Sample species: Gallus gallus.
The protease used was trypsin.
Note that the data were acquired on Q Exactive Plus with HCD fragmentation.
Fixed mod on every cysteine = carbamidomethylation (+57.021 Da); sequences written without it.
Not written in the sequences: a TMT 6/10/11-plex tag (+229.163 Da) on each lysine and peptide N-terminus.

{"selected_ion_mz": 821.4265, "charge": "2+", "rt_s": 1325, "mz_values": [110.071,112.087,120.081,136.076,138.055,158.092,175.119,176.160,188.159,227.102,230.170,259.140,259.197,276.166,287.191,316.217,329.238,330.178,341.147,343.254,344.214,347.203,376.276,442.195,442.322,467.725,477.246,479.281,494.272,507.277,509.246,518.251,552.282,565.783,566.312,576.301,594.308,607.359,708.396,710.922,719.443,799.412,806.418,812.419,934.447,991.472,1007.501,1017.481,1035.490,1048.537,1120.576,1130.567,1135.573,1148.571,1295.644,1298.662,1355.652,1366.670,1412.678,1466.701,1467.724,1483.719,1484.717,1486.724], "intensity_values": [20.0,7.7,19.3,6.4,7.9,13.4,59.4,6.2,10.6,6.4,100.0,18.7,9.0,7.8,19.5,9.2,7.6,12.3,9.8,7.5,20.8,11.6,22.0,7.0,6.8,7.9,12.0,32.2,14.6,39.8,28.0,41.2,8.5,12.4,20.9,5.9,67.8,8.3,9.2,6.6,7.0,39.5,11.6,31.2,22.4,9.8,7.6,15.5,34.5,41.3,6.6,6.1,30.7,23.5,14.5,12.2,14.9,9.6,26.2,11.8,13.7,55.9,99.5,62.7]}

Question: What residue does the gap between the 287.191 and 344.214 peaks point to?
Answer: The distance between the peaks is 57.023, which fits the residue mass of glycine (G), 57.021.

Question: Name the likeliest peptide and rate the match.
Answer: GGYSPENTIFATR
ID confidence: 0.99

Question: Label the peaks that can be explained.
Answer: 175.12 (y1); 276.17 (y2); 347.20 (y3); 494.27 (y4); 607.36 (y5); 708.40 (y6); 1048.54 (y9); 1135.57 (y10); 1355.65 (y12); 287.19 (b1); 344.21 (b2); 507.28 (b3); 594.31 (b4); 934.45 (b7); 1035.49 (b8); 1148.57 (b9); 1295.64 (b10); 1366.67 (b11); 1467.72 (b12); 158.09 (y1-NH3); 259.14 (y2-NH3); 330.18 (y3-NH3); 477.25 (y4-NH3); 576.30 (b4-H2O); 1017.48 (b8-H2O); 1130.57 (b9-H2O); 259.20 (a1); 316.22 (a2); 479.28 (a3); 566.31 (a4); 1007.50 (a8); 1120.58 (a9); 812.42 (prec-H2O++); 227.10 (internal PE); 341.15 (internal PEN); 442.20 (internal PENT); 112.09 (immonium R-NH3); 120.08 (immonium F); 136.08 (immonium Y); 230.17 (intact tag)

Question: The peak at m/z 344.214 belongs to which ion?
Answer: The identity of the m/z 344.214 peak is b2: the first 2 residues (GG), charge 1+.

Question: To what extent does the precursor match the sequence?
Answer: Against the calculated m/z of 821.4253, the error is +1.4 ppm.

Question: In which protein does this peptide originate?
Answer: Polysaccharide biosynthesis domain containing 1 (PBDC1, A0A8V0ZDK8), residues 123 to 135 (not unique: other genes encoding it, 1).

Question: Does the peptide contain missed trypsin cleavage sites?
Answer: Missed cleavages: none.